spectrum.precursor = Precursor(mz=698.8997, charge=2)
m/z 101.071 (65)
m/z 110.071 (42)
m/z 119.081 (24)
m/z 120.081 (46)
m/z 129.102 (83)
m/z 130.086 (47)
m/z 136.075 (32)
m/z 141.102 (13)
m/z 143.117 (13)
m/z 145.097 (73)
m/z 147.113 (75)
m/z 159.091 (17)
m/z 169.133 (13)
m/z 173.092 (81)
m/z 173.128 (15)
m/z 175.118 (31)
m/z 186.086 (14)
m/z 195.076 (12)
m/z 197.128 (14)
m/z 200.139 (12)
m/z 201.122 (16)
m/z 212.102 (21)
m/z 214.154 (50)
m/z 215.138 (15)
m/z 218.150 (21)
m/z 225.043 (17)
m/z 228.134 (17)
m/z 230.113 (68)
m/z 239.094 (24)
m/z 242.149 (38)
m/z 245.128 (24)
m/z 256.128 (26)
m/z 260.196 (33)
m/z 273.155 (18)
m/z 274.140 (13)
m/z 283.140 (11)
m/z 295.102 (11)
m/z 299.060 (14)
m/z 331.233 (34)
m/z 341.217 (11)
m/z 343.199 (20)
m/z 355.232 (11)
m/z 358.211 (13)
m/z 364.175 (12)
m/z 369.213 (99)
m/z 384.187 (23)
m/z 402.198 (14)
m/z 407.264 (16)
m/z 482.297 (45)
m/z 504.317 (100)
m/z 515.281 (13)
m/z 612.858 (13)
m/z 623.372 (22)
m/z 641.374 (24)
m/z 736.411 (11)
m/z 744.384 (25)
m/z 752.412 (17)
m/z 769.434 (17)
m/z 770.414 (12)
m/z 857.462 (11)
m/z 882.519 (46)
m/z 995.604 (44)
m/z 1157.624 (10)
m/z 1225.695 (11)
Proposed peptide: TATQLLQHPFIK
Posterior probability: 99%
Precursor mass error: -1.9 ppm; Bonds covered: 10 of 11; Species: Homo sapiens; Observed mass: 1395.785 Da
Assigned peaks:
m/z 101.071 (65) <immonium Q>
m/z 110.071 (42) <immonium H>
m/z 119.081 (24) <unassigned>
m/z 120.081 (46) <immonium F>
m/z 129.102 (83) <y1-H2O>
m/z 130.086 (47) <y1-NH3>
m/z 136.075 (32) <unassigned>
m/z 141.102 (13) <unassigned>
m/z 143.117 (13) <unassigned>
m/z 145.097 (73) <a2>
m/z 147.113 (75) <y1>
m/z 159.091 (17) <unassigned>
m/z 169.133 (13) <unassigned>
m/z 173.092 (81) <b2>
m/z 173.128 (15) <unassigned>
m/z 175.118 (31) <unassigned>
m/z 186.086 (14) <unassigned>
m/z 195.076 (12) <unassigned>
m/z 197.128 (14) <unassigned>
m/z 200.139 (12) <unassigned>
m/z 201.122 (16) <unassigned>
m/z 212.102 (21) <int TQ-H2O>
m/z 214.154 (50) <int QL-CO>
m/z 215.138 (15) <unassigned>
m/z 218.150 (21) <unassigned>
m/z 225.043 (17) <unassigned>
m/z 228.134 (17) <unassigned>
m/z 230.113 (68) <int TQ>
m/z 239.094 (24) <unassigned>
m/z 242.149 (38) <int QL>
m/z 245.128 (24) <int PF>
m/z 256.128 (26) <b3-H2O>
m/z 260.196 (33) <y2>
m/z 273.155 (18) <unassigned>
m/z 274.140 (13) <b3>
m/z 283.140 (11) <unassigned>
m/z 295.102 (11) <unassigned>
m/z 299.060 (14) <unassigned>
m/z 331.233 (34) <unassigned>
m/z 341.217 (11) <unassigned>
m/z 343.199 (20) <int TQL>
m/z 355.232 (11) <int QLL>
m/z 358.211 (13) <int PFI>
m/z 364.175 (12) <unassigned>
m/z 369.213 (99) <unassigned>
m/z 384.187 (23) <b4-H2O>
m/z 402.198 (14) <b4>
m/z 407.264 (16) <y3>
m/z 482.297 (45) <unassigned>
m/z 504.317 (100) <y4>
m/z 515.281 (13) <b5>
m/z 612.858 (13) <y10^2>
m/z 623.372 (22) <unassigned>
m/z 641.374 (24) <y5>
m/z 736.411 (11) <unassigned>
m/z 744.384 (25) <unassigned>
m/z 752.412 (17) <y6-NH3>
m/z 769.434 (17) <y6>
m/z 770.414 (12) <unassigned>
m/z 857.462 (11) <unassigned>
m/z 882.519 (46) <y7>
m/z 995.604 (44) <y8>
m/z 1157.624 (10) <unassigned>
m/z 1225.695 (11) <unassigned>

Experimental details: The sample is from Homo sapiens. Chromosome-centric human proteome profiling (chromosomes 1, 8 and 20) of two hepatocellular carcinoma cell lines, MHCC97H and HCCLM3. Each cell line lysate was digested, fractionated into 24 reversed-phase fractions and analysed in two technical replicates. Sample details: run type: fraction series; strain: MHCC97H; material: cells; health: hepatocellular carcinoma; method: Q Exactive, data-dependent LC-MS/MS. Method used for fragmentation: HCD.